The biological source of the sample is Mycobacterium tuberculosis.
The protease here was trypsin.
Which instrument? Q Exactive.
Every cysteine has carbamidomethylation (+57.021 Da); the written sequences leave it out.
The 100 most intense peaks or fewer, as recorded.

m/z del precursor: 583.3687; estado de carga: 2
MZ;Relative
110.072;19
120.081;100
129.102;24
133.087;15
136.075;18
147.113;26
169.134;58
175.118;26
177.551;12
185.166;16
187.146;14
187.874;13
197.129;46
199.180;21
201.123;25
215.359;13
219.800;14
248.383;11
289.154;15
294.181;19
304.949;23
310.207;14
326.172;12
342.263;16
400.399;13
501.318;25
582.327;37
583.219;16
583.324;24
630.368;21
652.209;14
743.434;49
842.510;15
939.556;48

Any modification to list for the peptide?
None.

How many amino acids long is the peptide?
Peptide length = 11 residues.

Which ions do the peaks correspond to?
- y1 +R, 175.12
- y5, 501.32
- y6 +E, 630.37
- y7 +I, 743.43
- y8 +V, 842.51
- y9 +P, 939.56
- a2, 199.18

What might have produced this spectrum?
LLPVIEGVLGR
Confidence: 99%